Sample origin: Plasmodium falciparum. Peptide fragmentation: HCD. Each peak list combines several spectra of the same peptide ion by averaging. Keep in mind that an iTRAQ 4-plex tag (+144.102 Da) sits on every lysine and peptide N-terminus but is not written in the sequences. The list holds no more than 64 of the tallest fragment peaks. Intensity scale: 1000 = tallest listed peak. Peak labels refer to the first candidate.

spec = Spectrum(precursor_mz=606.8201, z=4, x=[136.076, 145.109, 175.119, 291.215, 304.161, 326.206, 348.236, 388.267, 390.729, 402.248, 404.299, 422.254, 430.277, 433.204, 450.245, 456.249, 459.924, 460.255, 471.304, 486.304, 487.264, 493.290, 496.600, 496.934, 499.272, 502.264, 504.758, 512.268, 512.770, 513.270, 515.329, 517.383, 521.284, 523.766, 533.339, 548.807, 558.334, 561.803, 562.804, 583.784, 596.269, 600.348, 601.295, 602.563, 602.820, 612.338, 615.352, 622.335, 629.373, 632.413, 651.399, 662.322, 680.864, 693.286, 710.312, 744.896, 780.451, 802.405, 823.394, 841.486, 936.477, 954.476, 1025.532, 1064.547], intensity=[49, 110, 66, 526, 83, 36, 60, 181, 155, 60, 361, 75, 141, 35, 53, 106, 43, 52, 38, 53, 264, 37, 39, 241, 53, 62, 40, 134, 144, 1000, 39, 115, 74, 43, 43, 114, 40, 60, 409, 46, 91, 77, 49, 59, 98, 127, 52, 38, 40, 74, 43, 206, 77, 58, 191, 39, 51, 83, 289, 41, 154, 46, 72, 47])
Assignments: Y immonium 136.076, tag ion 145.109, y1 175.119, y2 304.161, b3 2+ 326.206, b4 2+ 390.729, y3 433.204, NVVH internal 450.245, b5 2+ 456.249, b10 3+ 496.934, b6-NH3 2+ 504.758, b6 2+ 513.270, y8-H2O 2+ 523.766, b7 2+ 562.804, y4 596.269, y9 2+ 601.295, prec-NH3 4+ 602.563, prec-NH3 4+ isotope 602.820, b8 2+ 612.338, b3 651.399, b9 2+ 680.864, y5-NH3 693.286, y5 710.312, b10 2+ 744.896, b4 780.451, y6 823.394, y7 936.477, b6 1025.532, y8 1064.547
Suggested sequence: KFSEMNVVHQILNYEER
Match probability: 0.99
Molecular formula: C102[13C]6H170N28[15N]2O31S
Monoisotopic mass: 2423.2511 Da
Stretches of unproven order: K1-S3